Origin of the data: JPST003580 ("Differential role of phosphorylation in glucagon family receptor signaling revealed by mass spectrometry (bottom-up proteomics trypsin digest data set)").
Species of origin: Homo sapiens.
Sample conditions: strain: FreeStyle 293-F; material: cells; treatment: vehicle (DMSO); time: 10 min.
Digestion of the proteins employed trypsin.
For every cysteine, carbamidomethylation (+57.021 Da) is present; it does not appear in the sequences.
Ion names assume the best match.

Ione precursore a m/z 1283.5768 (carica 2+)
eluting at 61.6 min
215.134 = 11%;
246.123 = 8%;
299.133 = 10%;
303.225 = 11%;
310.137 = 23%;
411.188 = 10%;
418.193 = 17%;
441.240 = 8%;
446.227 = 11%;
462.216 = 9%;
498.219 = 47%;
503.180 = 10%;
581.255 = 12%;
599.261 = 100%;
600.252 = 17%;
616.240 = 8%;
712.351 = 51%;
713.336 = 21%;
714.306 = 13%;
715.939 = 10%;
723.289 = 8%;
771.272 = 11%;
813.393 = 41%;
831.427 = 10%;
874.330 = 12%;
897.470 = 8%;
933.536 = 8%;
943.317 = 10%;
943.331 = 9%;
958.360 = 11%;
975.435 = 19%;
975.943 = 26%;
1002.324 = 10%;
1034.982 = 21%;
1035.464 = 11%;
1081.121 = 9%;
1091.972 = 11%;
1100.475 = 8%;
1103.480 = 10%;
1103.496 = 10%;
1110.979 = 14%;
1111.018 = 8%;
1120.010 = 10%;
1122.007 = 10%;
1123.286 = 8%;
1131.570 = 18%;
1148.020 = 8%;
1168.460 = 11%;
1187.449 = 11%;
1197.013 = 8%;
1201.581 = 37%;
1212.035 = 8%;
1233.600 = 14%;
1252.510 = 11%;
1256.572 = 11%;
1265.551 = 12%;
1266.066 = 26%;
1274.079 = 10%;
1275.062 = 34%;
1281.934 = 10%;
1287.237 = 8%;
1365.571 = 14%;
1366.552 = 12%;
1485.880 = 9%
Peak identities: 310.137 is y2 +QY | 411.188 is y3 +T | 498.219 is y4 +S | 599.261 is y5 +T | 712.351 is y6 +L | 813.393 is y7 +T | 1201.581 is y11 | 714.306 is b7 | 874.330 is b8 +C | 1252.510 is b11 +TYN | 1365.571 is b12 +L | 581.255 is y5-H2O | 958.360 is b9-NH3 | 1275.062 is precursor-NH3²⁺ | 418.193 is int(TSTQ)
Candidates, best first:
  TPQNSADCTYNLSSTLTLTSTQY, probability 90%
Chemical formula: C107H168N28O43S; Monoisotopic mass: 2565.1541 Da; Intensity explained: 44%; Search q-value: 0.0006; Specificity: one end was not made by the enzyme